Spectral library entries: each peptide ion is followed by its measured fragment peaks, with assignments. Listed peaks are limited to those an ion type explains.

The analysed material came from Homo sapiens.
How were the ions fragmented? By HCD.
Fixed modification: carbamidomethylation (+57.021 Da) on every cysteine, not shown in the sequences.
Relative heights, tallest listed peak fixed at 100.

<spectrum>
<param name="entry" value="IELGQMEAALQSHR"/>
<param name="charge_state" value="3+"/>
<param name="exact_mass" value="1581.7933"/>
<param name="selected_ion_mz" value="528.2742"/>
<mz>171.113 175.119 186.088 215.139 243.134 261.091 299.172 312.178 317.128 332.128 399.210 510.244 521.759 576.783 577.279 614.299 640.353 662.330 670.841 711.390 726.354 735.362 782.429 911.469 1042.512</mz>
<height>6 20 28 100 89 9 33 13 6 7 38 7 17 10 18 35 47 7 37 56 9 13 70 57 44</height>
<ann>"int(LG)" "y1" "int(GQ)" "a2" "b2" "int(ME)" "int(LGQ)" "y2" "int(GQM)" "int(MEA)" "y3" "y4-17" "y9^2" "y10-18^2" "y10-17^2" "y11^2" "y5" "y12-17^2" "y12^2" "y6" "y13-18^2" "y13^2" "y7" "y8" "y9"</ann>
</spectrum>
Est. probability: 99%

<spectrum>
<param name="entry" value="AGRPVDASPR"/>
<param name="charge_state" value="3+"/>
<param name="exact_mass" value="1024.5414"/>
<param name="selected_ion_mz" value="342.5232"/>
<mz>112.088 136.591 159.078 175.120 187.073 214.131 255.147 272.173 285.169 298.662 312.157 359.206 371.201 412.234 430.243 449.249 453.297 468.258 468.757 477.762 481.291 527.261 545.271 596.319 667.355 741.393</mz>
<height>6 7 16 43 6 14 32 93 36 13 11 68 6 14 100 11 24 8 21 98 28 9 67 86 24 16</height>
<ann>"imm(R-17)" "y2^2" "int(AS)" "y1" "int(DA)" "int(GR)" "y2-17" "y2" "b3" "b6^2" "int(PVD)" "y3" "y7^2" "y4-18" "y4" "y8^2" "a5" "int(RPVD)" "y9-18^2" "y9^2" "b5" "y5-18" "y5" "b6" "b7" "y7"</ann>
</spectrum>
Est. probability: 99%

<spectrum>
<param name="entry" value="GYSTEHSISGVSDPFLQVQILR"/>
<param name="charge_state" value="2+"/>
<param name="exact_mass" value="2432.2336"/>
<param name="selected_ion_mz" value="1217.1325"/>
<mz>136.077 175.120 288.206 401.290 529.351 628.417 647.284 675.282 744.305 756.481 762.310 857.389 875.393 962.431 1019.448 1113.690 1118.519 1205.555 1208.125 1228.710 1302.580 1315.750 1316.756 1320.583 1471.850 1558.881 1758.986 1759.985</mz>
<height>4 30 8 8 17 7 4 31 6 14 25 17 34 14 5 100 28 7 18 7 4 18 21 62 7 27 6 13</height>
<ann>"imm(Y)" "y1" "y2" "y3" "y4" "y5" "a6" "b6" "b7-18" "y6" "b7" "b8-18" "b8" "b9" "b10" "y9" "b11" "b12" "prec-18^2" "y10" "b13-18" "y11" "y11+i" "b13" "y13" "y14" "y16" "y16+i"</ann>
</spectrum>
Est. probability: 99%

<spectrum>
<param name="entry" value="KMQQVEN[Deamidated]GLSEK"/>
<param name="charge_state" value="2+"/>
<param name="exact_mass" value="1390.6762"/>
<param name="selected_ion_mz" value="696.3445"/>
<mz>129.103 130.086 147.113 258.146 260.107 260.143 276.156 363.187 370.191 388.203 499.233 533.294 557.773 598.304 615.328 648.320 687.344 687.830 744.376 759.347 777.363 859.397 876.432 1004.489 1029.506 1114.535 1132.542 1245.581 1263.591</mz>
<height>100 15 43 21 13 18 25 48 15 14 11 90 18 16 21 77 22 43 19 18 60 40 45 34 12 12 30 17 43</height>
<ann>"y1-18" "y1-17" "y1" "y2-18" "int(MQ)" "b2" "y2" "y3" "b3-18" "b3" "b4-17" "y5" "y10-18^2" "b5-17" "b5" "y6" "prec-18^2" "prec-17^2" "b6" "y7-18" "y7" "b7" "y8" "y9" "b9" "y10-18" "y10" "b11" "y11"</ann>
</spectrum>
Est. probability: 99%